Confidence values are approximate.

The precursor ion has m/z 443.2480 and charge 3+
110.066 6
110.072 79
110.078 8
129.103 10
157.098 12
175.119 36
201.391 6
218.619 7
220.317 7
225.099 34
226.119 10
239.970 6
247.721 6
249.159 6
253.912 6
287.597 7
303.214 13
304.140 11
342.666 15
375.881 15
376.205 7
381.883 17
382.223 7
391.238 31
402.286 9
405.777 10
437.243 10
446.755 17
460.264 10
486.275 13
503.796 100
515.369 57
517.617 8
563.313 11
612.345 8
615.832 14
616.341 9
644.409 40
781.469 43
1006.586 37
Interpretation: PSHPQHELVKR
Match probability: 99%
Runners-up: n/a
Modifications: none; Monoisotopic mass: 1326.7157 Da; Backbone bonds with an ion: 9 of 10; Organism: Homo sapiens; Observed mass: 1326.722 Da
Fragment ions: [(175.119, "y1"), (303.214, "y2"), (402.286, "y3"), (515.369, "y4"), (644.409, "y5"), (781.469, "y6"), (391.238, "y6 2+"), (1006.586, "y8"), (503.796, "y8 2+"), (381.883, "y9 3+"), (615.832, "y10 2+"), (342.666, "b6 2+"), (446.755, "y7-NH3 2+"), (563.313, "y9-H2O 2+"), (304.140, "b3-H2O"), (157.098, "a2"), (437.243, "prec-H2O 3+"), (225.099, "int(SH)"), (226.119, "int(PQ)"), (110.072, "imm. H")]

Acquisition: The sample was sourced from Homo sapiens. Peptides were fragmented with HCD.